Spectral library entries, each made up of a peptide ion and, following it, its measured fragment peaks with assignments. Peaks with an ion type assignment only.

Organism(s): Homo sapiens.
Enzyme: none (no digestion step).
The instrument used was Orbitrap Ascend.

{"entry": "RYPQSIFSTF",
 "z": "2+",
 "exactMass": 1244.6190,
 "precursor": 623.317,
 "mass": [1080.549, 1062.536, 1052.554, 979.501, 961.490, 951.511, 892.469, 864.473, 745.400, 717.406, 632.315, 545.283, 364.199, 336.155, 320.172, 307.656, 267.134, 249.124, 189.087, 171.077, 166.086, 161.092, 136.076, 120.081],
 "int": [22, 21, 14, 51, 50, 23, 85, 35, 100, 30, 43, 11, 11, 5, 7, 6, 33, 13, 8, 6, 27, 4, 7, 71],
 "label": ["b9", "b9-H2O", "a9", "b8", "b8-H2O", "a8", "b7", "a7", "b6", "a6", "b5", "b4", "b6-H2O^2", "y3-H2O", "b2", "b5-H2O^2", "y2", "y2-H2O", "int. ST", "int. ST-H2O", "y1", "int. ST-CO", "immonium Y", "immonium F"]}
Confidence: 99%

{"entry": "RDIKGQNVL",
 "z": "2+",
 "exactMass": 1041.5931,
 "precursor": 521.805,
 "mass": [1042.602, 911.508, 894.479, 883.511, 812.434, 795.411, 698.397, 513.318, 496.286, 447.253, 399.201, 385.219, 357.225, 341.188, 340.695, 272.135, 132.102],
 "int": [47, 18, 29, 100, 13, 21, 11, 11, 2, 4, 3, 24, 3, 4, 2, 15, 3],
 "label": ["precursor", "b8", "b8-NH3", "a8", "b7", "b7-NH3", "b6", "b4", "b4-NH3", "b8-H2O^2", "int. GQNV", "b3", "a3", "b6-NH3^2", "b6-H2O^2", "b2", "y1"]}
Confidence: 99%

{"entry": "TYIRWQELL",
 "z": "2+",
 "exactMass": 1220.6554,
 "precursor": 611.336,
 "mass": [1090.573, 977.484, 957.550, 949.493, 848.443, 844.468, 534.304, 489.247, 424.727, 416.210, 265.118, 245.186, 237.123, 159.091, 136.076, 132.102],
 "int": [15, 100, 22, 12, 24, 9, 4, 11, 4, 4, 6, 4, 38, 3, 13, 6],
 "label": ["b8", "b7", "y7", "a7", "b6", "y6", "b4", "b7^2", "b6^2", "b6-NH3^2", "b2", "y2", "a2", "immonium W", "immonium Y", "y1"]}
Confidence: 99%

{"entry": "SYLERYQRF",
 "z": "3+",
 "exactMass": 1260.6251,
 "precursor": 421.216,
 "mass": [1174.600, 1011.537, 898.454, 881.430, 769.411, 752.386, 613.309, 243.134, 223.108, 215.139, 166.086, 136.076, 120.081],
 "int": [23, 100, 15, 3, 7, 1, 2, 2, 38, 2, 1, 10, 3],
 "label": ["y8", "y7", "y6", "y6-NH3", "y5", "y5-NH3", "y4", "int. LE", "a2", "int. LE-CO", "y1", "immonium Y", "immonium F"]}
Confidence: 99%

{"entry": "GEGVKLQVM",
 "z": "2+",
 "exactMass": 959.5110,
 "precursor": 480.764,
 "mass": [811.470, 794.445, 793.457, 774.455, 757.427, 717.427, 712.400, 695.371, 694.388, 684.403, 618.366, 584.344, 566.331, 469.314, 398.276, 370.246, 343.162, 315.167, 249.127, 244.093, 187.072, 159.077, 150.059],
 "int": [59, 16, 6, 58, 11, 8, 100, 12, 11, 6, 27, 12, 15, 19, 12, 9, 7, 12, 30, 13, 23, 38, 52],
 "label": ["b8", "b8-NH3", "b8-H2O", "y7", "y7-NH3", "y6", "b7", "b7-NH3", "b7-H2O", "a7", "y5", "b6", "b6-H2O", "int. VKLQ", "int. GVKL", "int. KLQ", "b4", "a4", "y2", "b3", "b2", "a2", "y1"]}
Confidence: 99%